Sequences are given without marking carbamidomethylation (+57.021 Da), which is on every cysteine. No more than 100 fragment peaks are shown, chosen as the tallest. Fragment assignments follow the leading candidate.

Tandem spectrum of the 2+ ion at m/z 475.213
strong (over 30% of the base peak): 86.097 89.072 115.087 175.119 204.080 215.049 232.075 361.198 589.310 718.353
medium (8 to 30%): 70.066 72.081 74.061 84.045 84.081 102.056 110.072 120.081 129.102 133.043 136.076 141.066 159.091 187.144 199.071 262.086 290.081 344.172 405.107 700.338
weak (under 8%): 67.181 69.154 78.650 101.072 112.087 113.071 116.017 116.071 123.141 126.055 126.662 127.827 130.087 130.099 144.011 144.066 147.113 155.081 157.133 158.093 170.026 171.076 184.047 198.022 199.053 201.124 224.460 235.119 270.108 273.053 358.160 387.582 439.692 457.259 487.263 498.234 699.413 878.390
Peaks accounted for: Imm-E-H2O 84.045 | Imm-L/I 86.097 | Imm-E 102.056 | Imm-R-NH3 112.087 | Imm-C(cam) 133.043 | y1-NH3 158.093 | Imm-W 159.091 | y1 175.119 | a2 204.080 | b2 232.075 | CE-CO internal 262.086 | CE internal 290.081 | y2-NH3 344.172 | EDL internal 358.160 | y2 361.198 | CED internal 405.107 | y6 2+ 439.692 | y3-NH3 457.259 | y4 589.310 | y5-H2O 700.338 | y5 718.353 | y6 878.390
Assignment: ACEDLWR
ID confidence: very high
Molecular formula: C40H60N12O13S; Share of listed intensity explained: 55%; Bond coverage: 5 of 6; Source protein: UDP-glucose 4-epimerase (BJF96_g8849, A0A2J8E370); Location: 340-346; Species: Verticillium dahliae; Neutral mass: 948.411 Da; Residues whose order the peaks leave open: D4-L5

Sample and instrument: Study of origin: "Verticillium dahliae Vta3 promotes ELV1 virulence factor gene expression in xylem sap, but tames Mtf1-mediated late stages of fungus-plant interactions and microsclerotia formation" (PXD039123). Sample from Verticillium dahliae JR2. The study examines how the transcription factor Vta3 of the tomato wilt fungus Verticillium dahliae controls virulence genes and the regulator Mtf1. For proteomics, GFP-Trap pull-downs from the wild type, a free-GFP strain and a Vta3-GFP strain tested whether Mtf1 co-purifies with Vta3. The sample: strain: JR2; material: mycelium; medium: potato dextrose medium; time: 5 days growth; extract: GFP-Trap pull-down eluate. The digesting enzyme was trypsin. The mass spectrometer was Q Exactive HF. Fragments with a clear isotope pattern were recalculated as singly charged ions.